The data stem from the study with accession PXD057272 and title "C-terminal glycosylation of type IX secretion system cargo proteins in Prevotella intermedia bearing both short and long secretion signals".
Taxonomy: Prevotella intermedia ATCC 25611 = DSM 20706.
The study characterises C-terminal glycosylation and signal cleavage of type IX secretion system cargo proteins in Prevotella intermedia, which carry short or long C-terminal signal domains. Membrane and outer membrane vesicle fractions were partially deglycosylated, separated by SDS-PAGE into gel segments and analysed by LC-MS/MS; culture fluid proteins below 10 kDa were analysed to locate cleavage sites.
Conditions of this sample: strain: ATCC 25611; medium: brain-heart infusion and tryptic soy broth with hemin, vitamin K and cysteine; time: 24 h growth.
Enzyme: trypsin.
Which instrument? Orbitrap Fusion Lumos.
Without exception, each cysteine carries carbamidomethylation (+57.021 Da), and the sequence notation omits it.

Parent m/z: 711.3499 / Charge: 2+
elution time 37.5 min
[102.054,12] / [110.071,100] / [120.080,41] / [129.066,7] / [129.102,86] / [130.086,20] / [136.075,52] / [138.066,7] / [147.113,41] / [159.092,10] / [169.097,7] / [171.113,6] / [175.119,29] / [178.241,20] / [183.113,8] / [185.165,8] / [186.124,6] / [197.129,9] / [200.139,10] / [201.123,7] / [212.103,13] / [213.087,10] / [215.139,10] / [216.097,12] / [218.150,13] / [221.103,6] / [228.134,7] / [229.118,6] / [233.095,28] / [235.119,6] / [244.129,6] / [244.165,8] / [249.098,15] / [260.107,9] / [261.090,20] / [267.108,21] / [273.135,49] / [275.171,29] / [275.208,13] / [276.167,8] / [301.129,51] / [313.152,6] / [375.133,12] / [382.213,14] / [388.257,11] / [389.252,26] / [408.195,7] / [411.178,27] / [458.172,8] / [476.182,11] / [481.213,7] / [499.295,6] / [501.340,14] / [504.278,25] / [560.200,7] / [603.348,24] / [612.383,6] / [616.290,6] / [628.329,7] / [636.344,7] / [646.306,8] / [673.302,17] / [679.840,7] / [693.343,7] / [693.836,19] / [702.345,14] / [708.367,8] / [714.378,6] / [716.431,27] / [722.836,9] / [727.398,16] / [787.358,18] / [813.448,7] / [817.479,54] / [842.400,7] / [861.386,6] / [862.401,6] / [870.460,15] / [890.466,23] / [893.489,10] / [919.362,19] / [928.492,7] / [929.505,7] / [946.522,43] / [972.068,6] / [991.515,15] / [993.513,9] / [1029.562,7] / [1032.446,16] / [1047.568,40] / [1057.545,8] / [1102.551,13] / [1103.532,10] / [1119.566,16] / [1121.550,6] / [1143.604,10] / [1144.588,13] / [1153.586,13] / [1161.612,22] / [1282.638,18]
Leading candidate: M[Dioxidation]PNTETLVDITR 0.80
Peaks accounted for: immonium E 102.054 | y1+ 175.119 | a2+ 233.095 | b2+ 261.090 | y2+ 276.167 | PNT internal 313.152 | b3+ 375.133 | y3+ 389.252 | b4-H2O+ 458.172 | b4+ 476.182 | y4+ 504.278 | y5+ 603.348 | precursor-H2O++ 702.345 | y6+ 716.431 | y7+ 817.479 | y8+ 946.522 | y9-H2O+ 1029.562 | y9+ 1047.568 | y10-H2O+ 1143.604 | y10-NH3+ 1144.588 | y10+ 1161.612